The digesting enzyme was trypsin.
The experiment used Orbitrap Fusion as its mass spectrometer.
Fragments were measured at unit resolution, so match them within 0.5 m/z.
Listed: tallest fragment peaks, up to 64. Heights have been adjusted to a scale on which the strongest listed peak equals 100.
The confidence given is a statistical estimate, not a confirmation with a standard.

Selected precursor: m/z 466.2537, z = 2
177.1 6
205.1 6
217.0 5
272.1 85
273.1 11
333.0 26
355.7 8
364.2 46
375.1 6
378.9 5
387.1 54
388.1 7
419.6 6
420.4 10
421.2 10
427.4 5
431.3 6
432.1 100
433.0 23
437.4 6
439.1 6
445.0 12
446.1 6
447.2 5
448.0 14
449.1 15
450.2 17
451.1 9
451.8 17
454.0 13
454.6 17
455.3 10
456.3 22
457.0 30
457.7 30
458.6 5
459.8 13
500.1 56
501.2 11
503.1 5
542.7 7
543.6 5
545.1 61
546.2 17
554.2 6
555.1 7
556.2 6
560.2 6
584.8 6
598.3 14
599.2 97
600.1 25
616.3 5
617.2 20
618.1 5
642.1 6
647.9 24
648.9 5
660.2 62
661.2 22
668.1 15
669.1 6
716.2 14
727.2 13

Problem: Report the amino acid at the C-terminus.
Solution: Arginine, i.e. R.

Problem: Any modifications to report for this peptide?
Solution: No modification to report.

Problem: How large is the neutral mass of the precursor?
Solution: 930.493 Da. Working: subtract the proton mass 1.00728 from the m/z, then multiply by 2.

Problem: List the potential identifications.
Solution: GFQVLDPR
Est. probability: 99%

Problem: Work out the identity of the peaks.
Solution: y2 at 272.1 | y3 at 387.1 | y4 at 500.1 | y5 at 599.2 | y6 at 727.2 | y6^2+ at 364.2 | b2 at 205.1 | b3 at 333.0 | b4 at 432.1 | b5 at 545.1 | b6 at 660.2 | b6-H2O at 642.1 | a2 at 177.1 | precursor-H2O^2+ at 457.0 | y3 M+1 at 388.1 | b4 M+1 at 433.0 | y4 M+1 at 501.2 | b5 M+1 at 546.2 | y5 M+1 at 600.1 | b6 M+1 at 661.2

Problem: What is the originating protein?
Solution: DUF3598 domain-containing protein (KP509_03G040100, A0A8T2UZ78), residues 209 to 216.

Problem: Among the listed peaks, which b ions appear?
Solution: b2, b3, b4, b5 and b6.

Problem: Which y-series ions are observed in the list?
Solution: y2, y3, y4, y5 and y6.